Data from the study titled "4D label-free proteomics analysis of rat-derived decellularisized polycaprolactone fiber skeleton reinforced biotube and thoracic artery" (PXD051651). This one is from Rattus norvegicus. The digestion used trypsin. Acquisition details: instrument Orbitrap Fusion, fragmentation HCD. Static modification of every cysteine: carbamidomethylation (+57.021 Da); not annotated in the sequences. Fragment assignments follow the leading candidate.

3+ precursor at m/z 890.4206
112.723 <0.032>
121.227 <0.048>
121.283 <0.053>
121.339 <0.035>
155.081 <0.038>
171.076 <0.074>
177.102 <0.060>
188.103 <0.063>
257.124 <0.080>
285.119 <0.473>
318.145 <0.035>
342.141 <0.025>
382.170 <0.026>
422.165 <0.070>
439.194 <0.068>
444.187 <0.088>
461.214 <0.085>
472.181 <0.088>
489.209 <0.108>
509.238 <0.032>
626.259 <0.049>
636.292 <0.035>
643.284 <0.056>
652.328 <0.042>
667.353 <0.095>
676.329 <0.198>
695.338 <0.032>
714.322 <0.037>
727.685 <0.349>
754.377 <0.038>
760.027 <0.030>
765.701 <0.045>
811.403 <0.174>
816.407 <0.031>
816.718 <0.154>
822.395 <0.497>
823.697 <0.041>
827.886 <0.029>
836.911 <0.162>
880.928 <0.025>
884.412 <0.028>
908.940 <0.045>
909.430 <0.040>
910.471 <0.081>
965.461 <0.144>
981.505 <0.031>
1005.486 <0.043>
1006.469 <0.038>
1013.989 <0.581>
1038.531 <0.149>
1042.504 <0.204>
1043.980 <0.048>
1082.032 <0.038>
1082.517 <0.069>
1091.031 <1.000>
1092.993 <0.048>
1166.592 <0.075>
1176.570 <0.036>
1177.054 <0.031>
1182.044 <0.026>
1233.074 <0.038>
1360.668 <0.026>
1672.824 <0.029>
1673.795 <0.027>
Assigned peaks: {"y7+": 667.353, "y8+ +S": 754.377, "y9+ +G": 811.403, "y10+ +V": 910.471, "y11+ +A": 981.505, "y12+ +G": 1038.531, "y13+ +Q": 1166.592, "y14++ +H": 652.328, "y15+ +G": 1360.668, "y19+": 1672.824, "y19++": 836.911, "y21++ +GS": 908.940, "y22++ +P(ox)": 965.461, "y23++ +P": 1013.989, "y24++ +G": 1042.504, "y25++ +P": 1091.031, "y27++ +GN": 1176.570, "y28++ +P(ox)": 1233.074, "y28+++": 822.395, "b3+ +GFP(ox)": 318.145, "b5+ +GN": 489.209, "b7+ +PG": 643.284, "y23-NH3++": 1005.486, "y25-H2O++": 1082.032, "y25-NH3++": 1082.517, "b5-NH3+": 472.181, "b7-NH3+": 626.259, "a2+": 177.102, "a5+": 461.214, "prec-H2O+++": 884.412, "internal PG": 155.081, "internal P(ox)G": 171.076, "internal QGA": 257.124, "internal P(ox)GN": 285.119, "internal P(ox)GNP": 382.170, "internal P(ox)GNPG": 439.194, "internal PGPP(ox)GS": 509.238}
Possible peptides:
1. GFP(ox)GNPGPP(ox)GSP(ox)GAAGHQGAVGSP(ox)GPAGPR - likely
Neutral mass: 2668.240 Da